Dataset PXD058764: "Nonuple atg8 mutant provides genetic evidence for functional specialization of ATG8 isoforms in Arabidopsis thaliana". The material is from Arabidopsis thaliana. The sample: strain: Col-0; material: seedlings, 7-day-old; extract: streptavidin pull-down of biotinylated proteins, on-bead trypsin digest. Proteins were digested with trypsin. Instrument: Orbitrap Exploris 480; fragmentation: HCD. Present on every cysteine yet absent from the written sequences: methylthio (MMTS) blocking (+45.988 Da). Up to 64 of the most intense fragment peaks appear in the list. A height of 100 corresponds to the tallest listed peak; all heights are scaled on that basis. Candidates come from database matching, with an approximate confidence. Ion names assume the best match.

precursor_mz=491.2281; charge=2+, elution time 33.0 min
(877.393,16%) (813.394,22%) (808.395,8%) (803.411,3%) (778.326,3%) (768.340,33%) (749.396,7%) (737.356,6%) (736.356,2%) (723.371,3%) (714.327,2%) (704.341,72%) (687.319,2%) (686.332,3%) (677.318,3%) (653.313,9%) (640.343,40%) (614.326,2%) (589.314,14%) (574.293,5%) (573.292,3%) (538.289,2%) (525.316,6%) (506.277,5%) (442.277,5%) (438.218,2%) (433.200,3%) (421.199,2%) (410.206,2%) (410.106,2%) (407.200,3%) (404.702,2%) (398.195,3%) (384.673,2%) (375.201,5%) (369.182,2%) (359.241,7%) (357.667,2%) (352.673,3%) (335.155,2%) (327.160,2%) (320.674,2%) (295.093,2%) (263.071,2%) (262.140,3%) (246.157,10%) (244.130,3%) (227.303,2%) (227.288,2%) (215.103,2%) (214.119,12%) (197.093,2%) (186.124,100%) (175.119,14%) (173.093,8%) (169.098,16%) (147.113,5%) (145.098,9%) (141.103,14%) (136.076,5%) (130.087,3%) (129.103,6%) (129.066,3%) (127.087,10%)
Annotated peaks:
y1 175.119
a2 186.124
b2-NH3 197.093
b2 214.119
y2 246.157
y5++ 327.160
y6-CH4SO++ 352.673
y3 359.241
y6++ 384.673
int. DM(ox)M(ox) 410.106
y4-CH4SO 442.277
y4 506.277
y5-CH4SO 589.314
y5 653.313
y6-CH4SO 704.341
y6 768.340
y7-CH4SO 803.411
Candidate: NVDM(ox)M(ox)LAR (almost certain)
Modified residues: oxidation on M4 and oxidation on M5; Explained intensity: 53%; Bonds covered: 6 of 7; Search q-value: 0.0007; Observed mass: 980.442 Da